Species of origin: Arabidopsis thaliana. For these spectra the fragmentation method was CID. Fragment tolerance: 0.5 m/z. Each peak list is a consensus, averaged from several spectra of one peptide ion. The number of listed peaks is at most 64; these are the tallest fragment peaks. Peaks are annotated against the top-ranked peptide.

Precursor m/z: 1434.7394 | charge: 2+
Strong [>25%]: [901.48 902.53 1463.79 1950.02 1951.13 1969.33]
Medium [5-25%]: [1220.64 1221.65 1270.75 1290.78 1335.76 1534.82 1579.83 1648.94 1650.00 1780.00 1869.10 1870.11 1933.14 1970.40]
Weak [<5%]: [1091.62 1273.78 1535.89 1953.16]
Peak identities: [(901.48, "y8"), (1220.64, "y11 +GYV"), (1463.79, "y13 +EN"), (1950.02, "y18"), (1290.78, "b10"), (1534.82, "b12 +DE"), (1648.94, "b13 +N"), (1869.10, "b15 +GY"), (1933.14, "y18-17"), (1273.78, "b10-17"), (902.53, "y8+i"), (1221.65, "y11+i"), (1535.89, "b12+i"), (1650.00, "b13+i"), (1870.11, "b15+i"), (1951.13, "y18+i")]
Matches:
1) [iTRAQ8plex]-TIAETVGNTVDENGYVPVIC[Carbamidomethyl]GLSR - strong
Chemical formula: C116[13C]7H202N33[15N]O42S | Share of listed intensity explained: 77% | Order not fixed by the main ion series: T1-V6, G7-V10, G14-Y15, P17-R24